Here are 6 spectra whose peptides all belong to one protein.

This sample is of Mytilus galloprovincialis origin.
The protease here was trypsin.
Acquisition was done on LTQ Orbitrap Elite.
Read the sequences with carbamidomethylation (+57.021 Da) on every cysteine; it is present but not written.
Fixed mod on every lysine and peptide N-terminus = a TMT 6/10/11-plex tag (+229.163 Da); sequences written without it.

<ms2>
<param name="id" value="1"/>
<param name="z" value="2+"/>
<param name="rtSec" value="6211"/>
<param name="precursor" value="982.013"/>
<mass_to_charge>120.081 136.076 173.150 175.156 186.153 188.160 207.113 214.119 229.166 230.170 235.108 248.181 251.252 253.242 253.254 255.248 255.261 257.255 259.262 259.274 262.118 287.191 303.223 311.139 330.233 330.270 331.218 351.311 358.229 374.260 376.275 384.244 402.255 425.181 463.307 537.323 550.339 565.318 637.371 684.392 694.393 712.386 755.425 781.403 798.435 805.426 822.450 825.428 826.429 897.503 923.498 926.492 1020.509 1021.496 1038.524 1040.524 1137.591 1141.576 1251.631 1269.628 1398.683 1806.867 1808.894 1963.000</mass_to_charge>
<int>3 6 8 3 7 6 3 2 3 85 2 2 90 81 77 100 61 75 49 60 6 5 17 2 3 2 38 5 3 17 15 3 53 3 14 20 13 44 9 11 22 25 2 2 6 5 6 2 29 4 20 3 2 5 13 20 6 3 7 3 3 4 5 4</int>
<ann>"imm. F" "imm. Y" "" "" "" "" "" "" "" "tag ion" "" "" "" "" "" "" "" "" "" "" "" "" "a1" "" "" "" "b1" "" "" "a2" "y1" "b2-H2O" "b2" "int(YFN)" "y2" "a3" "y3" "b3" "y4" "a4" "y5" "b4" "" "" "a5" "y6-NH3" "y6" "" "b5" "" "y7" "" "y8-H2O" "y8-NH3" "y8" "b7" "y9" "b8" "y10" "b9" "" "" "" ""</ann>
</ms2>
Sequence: TAYFNVDTQGSSSK
How sure: 99%
Alternative assignments: nothing close

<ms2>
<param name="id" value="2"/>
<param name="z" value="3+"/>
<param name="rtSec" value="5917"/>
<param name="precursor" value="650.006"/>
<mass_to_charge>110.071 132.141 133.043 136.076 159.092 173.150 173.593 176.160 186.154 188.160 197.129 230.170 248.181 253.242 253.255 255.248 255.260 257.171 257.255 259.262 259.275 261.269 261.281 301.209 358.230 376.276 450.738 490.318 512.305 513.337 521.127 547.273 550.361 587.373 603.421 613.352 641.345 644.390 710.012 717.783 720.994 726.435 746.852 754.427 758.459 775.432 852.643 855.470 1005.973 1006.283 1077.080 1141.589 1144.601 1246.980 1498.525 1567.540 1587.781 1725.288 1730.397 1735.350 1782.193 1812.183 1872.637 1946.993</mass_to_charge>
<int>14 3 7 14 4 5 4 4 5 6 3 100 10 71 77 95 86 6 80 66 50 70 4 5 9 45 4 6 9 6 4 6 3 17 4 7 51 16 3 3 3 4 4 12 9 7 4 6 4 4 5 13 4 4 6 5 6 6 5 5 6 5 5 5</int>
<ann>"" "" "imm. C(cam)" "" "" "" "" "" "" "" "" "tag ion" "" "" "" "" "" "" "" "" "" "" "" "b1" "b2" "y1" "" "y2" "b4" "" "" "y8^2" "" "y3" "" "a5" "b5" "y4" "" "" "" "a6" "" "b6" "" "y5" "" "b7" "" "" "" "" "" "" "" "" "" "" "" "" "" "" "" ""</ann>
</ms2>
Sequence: AGPGELTASCMGPNK
How sure: 99%
Alternative assignments: nothing close

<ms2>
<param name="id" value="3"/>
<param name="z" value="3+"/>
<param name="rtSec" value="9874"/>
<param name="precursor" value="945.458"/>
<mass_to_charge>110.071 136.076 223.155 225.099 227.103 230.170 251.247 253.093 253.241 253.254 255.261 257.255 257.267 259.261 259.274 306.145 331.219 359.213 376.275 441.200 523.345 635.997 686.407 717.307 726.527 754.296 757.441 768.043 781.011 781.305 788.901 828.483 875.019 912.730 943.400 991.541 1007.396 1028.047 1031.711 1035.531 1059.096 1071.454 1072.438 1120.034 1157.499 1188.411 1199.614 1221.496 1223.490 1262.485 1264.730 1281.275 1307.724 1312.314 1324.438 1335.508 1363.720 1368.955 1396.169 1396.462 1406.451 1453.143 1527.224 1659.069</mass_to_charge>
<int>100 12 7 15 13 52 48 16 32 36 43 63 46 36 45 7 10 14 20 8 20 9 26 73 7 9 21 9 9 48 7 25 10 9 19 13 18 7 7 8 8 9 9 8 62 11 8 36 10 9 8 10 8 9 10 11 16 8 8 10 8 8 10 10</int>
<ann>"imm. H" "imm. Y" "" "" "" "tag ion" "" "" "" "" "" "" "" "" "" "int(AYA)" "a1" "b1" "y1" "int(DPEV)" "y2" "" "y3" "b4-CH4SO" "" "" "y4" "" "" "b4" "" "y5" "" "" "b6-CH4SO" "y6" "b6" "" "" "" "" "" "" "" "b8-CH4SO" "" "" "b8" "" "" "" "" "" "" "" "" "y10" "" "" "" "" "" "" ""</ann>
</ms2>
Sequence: EM(+15.99)CDPEVDHIGIMAYAAYFK
How sure: 99%
Alternative assignments: nothing close

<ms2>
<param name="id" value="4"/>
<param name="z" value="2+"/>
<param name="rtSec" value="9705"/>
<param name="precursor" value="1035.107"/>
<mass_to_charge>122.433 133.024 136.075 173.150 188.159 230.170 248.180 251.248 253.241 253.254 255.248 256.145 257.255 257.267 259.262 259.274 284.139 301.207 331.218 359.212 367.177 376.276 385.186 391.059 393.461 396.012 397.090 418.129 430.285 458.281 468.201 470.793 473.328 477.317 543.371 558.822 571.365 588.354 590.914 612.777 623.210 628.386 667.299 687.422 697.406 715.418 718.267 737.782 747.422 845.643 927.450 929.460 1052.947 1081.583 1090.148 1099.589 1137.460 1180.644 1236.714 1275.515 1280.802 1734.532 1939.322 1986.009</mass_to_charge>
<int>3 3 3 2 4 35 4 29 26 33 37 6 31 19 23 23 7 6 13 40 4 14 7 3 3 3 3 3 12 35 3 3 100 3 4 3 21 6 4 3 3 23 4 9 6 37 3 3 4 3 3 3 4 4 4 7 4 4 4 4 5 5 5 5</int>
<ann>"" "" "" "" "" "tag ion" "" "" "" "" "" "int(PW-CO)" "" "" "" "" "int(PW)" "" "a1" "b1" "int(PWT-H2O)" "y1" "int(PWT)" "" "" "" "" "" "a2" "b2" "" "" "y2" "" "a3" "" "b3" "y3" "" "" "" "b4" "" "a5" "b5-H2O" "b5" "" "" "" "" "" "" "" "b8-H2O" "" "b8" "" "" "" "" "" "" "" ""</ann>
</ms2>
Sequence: EVIGSPWTVAVIDPK
How sure: 98%
Alternative assignments: nothing close

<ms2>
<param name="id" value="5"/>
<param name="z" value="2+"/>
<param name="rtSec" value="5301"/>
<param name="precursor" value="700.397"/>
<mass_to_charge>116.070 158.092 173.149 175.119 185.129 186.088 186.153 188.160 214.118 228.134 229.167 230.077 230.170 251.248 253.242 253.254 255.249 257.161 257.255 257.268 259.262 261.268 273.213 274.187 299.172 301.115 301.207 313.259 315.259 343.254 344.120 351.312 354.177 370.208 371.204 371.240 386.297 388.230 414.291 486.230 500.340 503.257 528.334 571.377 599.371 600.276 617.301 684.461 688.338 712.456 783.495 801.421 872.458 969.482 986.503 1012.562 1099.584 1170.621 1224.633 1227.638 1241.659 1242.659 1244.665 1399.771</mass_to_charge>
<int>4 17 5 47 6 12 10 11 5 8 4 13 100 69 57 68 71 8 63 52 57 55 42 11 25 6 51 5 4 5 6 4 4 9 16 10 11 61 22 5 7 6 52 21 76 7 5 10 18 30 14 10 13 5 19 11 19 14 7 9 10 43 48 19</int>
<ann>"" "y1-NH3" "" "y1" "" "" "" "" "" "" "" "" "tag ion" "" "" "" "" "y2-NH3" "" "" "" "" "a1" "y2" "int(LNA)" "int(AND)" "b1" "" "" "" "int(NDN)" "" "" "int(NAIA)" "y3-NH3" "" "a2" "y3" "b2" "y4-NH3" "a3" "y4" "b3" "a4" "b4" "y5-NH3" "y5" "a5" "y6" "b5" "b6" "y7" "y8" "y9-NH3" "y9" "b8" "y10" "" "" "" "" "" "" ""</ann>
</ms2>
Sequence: ALNAIANDNVR
How sure: 99%
Alternative assignments: nothing close

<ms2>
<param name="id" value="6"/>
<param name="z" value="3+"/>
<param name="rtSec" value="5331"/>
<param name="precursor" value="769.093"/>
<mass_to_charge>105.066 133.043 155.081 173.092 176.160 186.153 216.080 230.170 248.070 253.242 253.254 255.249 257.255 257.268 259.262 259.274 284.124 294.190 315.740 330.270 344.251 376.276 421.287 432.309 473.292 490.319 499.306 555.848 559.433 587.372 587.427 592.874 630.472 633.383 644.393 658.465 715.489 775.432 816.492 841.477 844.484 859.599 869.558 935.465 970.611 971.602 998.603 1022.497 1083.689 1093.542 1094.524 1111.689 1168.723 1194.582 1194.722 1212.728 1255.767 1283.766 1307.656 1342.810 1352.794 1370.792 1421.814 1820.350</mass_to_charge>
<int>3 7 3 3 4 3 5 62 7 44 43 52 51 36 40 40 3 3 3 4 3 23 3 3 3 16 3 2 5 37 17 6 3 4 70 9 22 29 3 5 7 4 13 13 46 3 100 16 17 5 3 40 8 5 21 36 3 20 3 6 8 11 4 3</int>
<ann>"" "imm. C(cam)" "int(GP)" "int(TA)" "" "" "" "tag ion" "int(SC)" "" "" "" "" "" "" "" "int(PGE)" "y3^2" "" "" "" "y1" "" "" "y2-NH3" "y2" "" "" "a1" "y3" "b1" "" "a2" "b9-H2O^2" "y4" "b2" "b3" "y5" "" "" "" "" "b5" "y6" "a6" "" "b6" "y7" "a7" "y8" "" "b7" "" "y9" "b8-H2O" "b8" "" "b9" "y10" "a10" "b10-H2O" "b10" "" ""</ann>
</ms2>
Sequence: KAGPGELTASCMGPNK
How sure: 99%
Alternative assignments: nothing close

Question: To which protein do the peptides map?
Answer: Filamin (MGAL_10B000650, A0A8B6DL76).